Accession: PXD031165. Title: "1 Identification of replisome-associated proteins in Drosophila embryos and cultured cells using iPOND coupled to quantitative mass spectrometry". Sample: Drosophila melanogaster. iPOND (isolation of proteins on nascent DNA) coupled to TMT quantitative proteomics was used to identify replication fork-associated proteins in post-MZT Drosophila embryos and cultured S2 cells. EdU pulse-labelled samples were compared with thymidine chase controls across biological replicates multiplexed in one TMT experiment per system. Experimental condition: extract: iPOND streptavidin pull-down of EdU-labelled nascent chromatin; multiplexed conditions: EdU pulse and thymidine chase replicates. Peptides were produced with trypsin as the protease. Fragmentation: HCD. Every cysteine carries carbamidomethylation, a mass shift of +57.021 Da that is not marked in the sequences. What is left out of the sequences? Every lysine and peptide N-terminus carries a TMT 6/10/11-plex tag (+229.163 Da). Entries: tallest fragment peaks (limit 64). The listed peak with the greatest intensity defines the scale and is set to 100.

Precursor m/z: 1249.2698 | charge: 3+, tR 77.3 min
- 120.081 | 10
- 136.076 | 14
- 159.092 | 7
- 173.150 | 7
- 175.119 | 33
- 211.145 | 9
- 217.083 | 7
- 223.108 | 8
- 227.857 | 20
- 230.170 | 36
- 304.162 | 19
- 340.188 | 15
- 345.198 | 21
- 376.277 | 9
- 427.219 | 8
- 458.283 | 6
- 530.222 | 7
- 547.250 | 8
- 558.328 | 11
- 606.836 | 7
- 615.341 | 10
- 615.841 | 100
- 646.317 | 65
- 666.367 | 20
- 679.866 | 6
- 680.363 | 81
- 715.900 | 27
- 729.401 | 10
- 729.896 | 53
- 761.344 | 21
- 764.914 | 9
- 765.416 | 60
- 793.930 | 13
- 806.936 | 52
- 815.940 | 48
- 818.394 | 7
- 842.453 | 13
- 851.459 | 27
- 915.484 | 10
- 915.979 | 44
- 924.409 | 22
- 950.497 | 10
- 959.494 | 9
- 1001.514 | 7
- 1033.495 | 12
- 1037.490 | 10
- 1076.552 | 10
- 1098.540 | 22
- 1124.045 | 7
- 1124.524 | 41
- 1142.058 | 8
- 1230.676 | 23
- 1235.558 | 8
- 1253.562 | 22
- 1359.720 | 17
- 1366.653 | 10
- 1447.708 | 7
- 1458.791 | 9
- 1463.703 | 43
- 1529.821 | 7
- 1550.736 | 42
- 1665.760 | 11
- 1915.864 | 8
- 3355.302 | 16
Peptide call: DLGKENDEVATAESYDSPLESLYDVNEER
Conf.: 0.99
Other contenders: nothing close
Elemental formula: C154[13C]8H251N37[15N]2O62
Calculated monoisotopic mass: 3744.7896 Da
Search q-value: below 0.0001
Peak labels: Imm-Y 136.076 | y1 175.119 | internal PL 211.145 | internal ES 217.083 | intact tag 230.170 | y2 304.162 | internal PLE 340.188 | b1 345.198 | internal SPLE 427.219 | b2 458.283 | y4-17 530.222 | y4 547.250 | b6(2+) 558.328 | b7-18(2+) 606.836 | b7(2+) 615.841 | y5 646.317 | b8(2+) 680.363 | b9(2+) 729.896 | y6 761.344 | b10(2+) 765.416 | b11-18(2+) 806.936 | b11(2+) 815.940 | b12-18(2+) 842.453 | b12(2+) 851.459 | b13(2+) 915.979 | y7 924.409 | b14-18(2+) 950.497 | b14(2+) 959.494 | y8 1037.490 | b16(2+) 1098.540 | y9 1124.524 | b17(2+) 1142.058 | b7 1230.676 | y10-18 1235.558 | y10 1253.562 | b8 1359.720 | y11 1366.653 | b9 1458.791 | y12 1463.703 | b10 1529.821 | y13 1550.736 | y14 1665.760 | y16 1915.864